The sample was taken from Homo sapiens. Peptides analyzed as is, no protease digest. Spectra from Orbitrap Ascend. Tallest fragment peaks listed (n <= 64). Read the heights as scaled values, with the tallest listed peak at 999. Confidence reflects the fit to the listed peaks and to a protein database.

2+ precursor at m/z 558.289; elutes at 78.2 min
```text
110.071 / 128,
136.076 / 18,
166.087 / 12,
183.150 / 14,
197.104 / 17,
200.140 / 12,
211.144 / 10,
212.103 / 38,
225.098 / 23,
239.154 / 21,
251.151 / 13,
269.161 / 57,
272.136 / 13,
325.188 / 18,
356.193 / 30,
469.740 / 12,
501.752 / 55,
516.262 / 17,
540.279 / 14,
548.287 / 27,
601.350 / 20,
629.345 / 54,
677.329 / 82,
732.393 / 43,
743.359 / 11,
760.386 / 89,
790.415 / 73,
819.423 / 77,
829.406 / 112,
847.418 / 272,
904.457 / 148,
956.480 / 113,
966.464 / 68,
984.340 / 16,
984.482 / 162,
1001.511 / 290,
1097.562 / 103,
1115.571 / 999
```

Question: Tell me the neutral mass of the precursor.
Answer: Computed: 1114.563 Da. Method: (m/z − 1.00728) × 2.

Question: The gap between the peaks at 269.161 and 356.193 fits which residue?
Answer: They sit 87.032 apart, and that matches serine (S) (residue mass 87.032).

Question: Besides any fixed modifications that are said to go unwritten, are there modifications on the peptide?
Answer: No, none.

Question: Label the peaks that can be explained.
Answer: y(2)+ (269.161); y(3)+ (356.193); b(2)+ (272.136); b(4)+ (516.262); b(5)+ (629.345); b(6)+ (760.386); b(7)+ (847.418); b(8)+ (984.482); y(2)-H2O+ (251.151); b(6)-NH3+ (743.359); b(7)-H2O+ (829.406); b(8)-H2O+ (966.464); a(5)+ (601.350); a(6)+ (732.393); a(7)+ (819.423); a(8)+ (956.480); prec+ (1115.571); imm. H (110.071)

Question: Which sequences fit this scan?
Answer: RDLMLMSHL
Assignment confidence: firm
Lower-ranked matches: none
Further peaks fit a co-eluting peptide: LPNIEERIM/2 at m/z 557.80, with b(2)+ (211.144); b(3)+ (325.188); y(4)+ (548.287); y(5)+ (677.329); y(6)+ (790.415); y(7)+ (904.457); y(8)+ (1001.511)